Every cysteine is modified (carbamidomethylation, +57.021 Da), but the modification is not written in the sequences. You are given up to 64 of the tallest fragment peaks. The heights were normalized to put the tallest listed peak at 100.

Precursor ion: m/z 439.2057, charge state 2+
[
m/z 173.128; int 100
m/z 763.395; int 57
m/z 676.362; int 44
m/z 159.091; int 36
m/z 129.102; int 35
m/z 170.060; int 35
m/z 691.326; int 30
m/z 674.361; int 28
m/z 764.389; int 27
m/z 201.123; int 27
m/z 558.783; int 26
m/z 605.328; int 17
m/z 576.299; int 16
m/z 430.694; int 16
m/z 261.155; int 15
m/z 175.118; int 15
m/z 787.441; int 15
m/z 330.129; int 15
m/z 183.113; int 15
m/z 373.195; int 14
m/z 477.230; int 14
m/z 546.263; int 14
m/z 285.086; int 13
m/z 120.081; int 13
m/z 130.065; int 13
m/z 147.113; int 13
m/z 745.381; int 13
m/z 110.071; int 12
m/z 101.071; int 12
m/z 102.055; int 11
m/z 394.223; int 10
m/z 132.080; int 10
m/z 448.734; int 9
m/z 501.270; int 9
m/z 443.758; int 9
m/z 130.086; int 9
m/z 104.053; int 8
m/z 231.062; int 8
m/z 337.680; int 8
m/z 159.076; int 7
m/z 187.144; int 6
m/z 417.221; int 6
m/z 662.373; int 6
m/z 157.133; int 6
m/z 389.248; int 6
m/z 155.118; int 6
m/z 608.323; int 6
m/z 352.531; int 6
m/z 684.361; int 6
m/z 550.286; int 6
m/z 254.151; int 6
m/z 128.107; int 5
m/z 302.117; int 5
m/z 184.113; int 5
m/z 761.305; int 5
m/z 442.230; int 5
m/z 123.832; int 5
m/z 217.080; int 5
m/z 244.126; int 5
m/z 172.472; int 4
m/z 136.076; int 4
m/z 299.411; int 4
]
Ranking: {"WDVSENK": "confident, 99%"}
Modifications: none
Calculated mass: 876.3977 Da
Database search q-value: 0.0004
Precursor neutral mass: 876.397 Da
Labelled peaks: 147.113: y1; 261.155: y2; 477.230: y4; 576.299: y5; 691.326: y6; 302.117: b2; 129.102: y1-H2O; 130.086: y1-NH3; 244.126: y2-NH3; 430.694: parent-NH3^2; 102.055: E immonium; 159.091: W immonium
Probable second peptide in the scan: LSASETLR, charge 2, m/z 438.74; its peaks: 175.118: y1; 201.123: b2; 389.248: y3; 605.328: y5; 676.362: y6; 763.395: y7

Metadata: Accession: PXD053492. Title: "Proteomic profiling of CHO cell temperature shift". The sample is from Cricetulus griseus. Experimental condition: strain: CHO-K1 (monoclonal antibody producing); material: cells; medium: SFM-II; treatment: 37 °C (no shift). Proteolysis was carried out with trypsin. Instrument used: Orbitrap Eclipse. Fragmentation used: HCD.